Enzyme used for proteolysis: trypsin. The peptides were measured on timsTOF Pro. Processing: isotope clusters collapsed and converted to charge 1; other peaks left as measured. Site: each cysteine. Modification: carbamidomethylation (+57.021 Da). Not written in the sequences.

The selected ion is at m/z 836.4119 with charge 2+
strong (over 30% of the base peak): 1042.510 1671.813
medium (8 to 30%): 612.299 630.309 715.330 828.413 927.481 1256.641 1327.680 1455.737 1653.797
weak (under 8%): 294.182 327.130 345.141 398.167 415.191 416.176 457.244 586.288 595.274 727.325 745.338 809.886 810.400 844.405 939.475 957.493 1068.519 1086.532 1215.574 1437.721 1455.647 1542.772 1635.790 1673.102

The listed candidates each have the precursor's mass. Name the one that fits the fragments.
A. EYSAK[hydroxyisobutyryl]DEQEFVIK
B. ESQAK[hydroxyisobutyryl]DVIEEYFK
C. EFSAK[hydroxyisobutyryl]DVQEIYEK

It is B, ESQAK[hydroxyisobutyryl]DVIEEYFK.

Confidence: 90%
Fragment ions:
* 294.18 = y2
* 457.24 = y3
* 586.29 = y4
* 715.33 = y5
* 828.41 = y6
* 927.48 = y7
* 1042.51 = y8
* 1256.64 = y9
* 1327.68 = y10
* 1455.74 = y11
* 1542.77 = y12
* 345.14 = b3
* 416.18 = b4
* 630.31 = b5
* 745.34 = b6
* 844.41 = b7
* 957.49 = b8
* 1086.53 = b9
* 1215.57 = b10
* 810.40 = y6-H2O
* 1437.72 = y11-H2O
* 327.13 = b3-H2O
* 398.17 = b4-H2O
* 612.30 = b5-H2O
* 727.33 = b6-H2O
* 939.48 = b8-H2O
* 1068.52 = b9-H2O
* 1671.81 = precursor